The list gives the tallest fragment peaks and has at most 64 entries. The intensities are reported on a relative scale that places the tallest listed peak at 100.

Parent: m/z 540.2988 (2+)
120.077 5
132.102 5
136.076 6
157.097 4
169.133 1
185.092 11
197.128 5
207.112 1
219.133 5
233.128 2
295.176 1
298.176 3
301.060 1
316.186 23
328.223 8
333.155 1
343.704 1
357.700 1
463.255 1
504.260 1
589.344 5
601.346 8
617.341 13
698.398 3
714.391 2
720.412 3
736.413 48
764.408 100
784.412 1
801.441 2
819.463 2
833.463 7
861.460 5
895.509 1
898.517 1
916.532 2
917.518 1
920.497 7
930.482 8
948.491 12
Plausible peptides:
* YPRSLFPSL [very strong]
Mods: none
Molecular formula: C52H78N12O13
Theoretical neutral mass: 1078.5811 Da
Mass error: +1.8 ppm
Share of listed intensity explained: 88%
Taxon: Homo sapiens
Order taken from the database: P2-S4
Annotated peaks:
- 132.102: y1
- 219.133: y2
- 316.186: y3
- 463.255: y4
- 916.532: y8
- 504.260: b4
- 617.341: b5
- 764.408: b6
- 861.460: b7
- 948.491: b8
- 298.176: y3-H2O
- 898.517: y8-H2O
- 930.482: b8-H2O
- 233.128: a2
- 589.344: a5
- 736.413: a6
- 833.463: a7
- 920.497: a8
- 157.097: internal-PS-CO
- 185.092: internal-PS
- 601.346: internal-PRSLF
- 698.398: internal-PRSLFP
- 136.076: Imm-Y

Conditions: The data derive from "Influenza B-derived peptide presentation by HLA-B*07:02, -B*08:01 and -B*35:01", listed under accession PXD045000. Species of origin: Homo sapiens. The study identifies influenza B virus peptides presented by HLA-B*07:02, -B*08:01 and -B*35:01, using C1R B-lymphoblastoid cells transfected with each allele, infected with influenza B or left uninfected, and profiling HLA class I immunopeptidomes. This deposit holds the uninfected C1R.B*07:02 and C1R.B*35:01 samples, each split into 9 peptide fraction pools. Conditions of this sample: strain: C1R.B*07:02; material: B-lymphoblastoid cells; genotype: transfected with HLA-B*07:02; treatment: uninfected; extract: HLA class I peptides immunopurified with W6/32 antibody; fraction: pool 2. No protease digestion was performed before the peptides were measured. MS used: Q Exactive.